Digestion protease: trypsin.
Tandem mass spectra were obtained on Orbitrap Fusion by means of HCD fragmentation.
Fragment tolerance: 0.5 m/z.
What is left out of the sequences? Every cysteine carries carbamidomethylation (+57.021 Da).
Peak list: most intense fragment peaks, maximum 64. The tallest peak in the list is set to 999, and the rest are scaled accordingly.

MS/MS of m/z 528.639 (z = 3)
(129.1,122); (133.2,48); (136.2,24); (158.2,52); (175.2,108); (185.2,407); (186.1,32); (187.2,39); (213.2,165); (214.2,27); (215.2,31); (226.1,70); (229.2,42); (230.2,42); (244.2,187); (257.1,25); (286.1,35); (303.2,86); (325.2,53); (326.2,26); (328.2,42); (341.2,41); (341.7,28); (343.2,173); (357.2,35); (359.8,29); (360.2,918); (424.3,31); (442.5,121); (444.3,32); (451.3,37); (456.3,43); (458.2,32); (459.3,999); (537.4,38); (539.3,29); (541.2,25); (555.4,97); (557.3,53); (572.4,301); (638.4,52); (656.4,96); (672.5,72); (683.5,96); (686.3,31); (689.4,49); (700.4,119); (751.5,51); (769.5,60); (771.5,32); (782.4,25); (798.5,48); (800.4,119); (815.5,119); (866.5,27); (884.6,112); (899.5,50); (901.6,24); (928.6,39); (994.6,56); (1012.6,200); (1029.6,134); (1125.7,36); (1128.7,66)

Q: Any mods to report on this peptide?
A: No, nothing to report.

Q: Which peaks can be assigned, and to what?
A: y1 +R at 175.2 | y3 +GA at 303.2 | y4 +G at 360.2 | y5 +V at 459.3 | y5++ at 230.2 | y6 +L at 572.4 | y7 +Q at 700.4 | y8 +D at 815.5 | y9 +I at 928.6 | y10 +T at 1029.6 | y11 +V at 1128.7 | y13++ +DK at 686.3 | b2 +IV at 213.2 | b3 +D at 328.2 | b4 +K at 456.3 | b5 +V at 555.4 | b6 +T at 656.4 | b7 +I at 769.5 | b8 +D at 884.6 | b9 +Q at 1012.6 | b10 +L at 1125.7 | y1-NH3 at 158.2 | y3-NH3 at 286.1 | y4-NH3 at 343.2 | y7-NH3 at 683.5 | b5-H2O at 537.4 | b6-H2O at 638.4 | b7-H2O at 751.5 | b8-H2O at 866.5 | b9-H2O at 994.6 | a2 at 185.2

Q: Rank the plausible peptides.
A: IVDKVTIDQLVGGAR, probability 0.99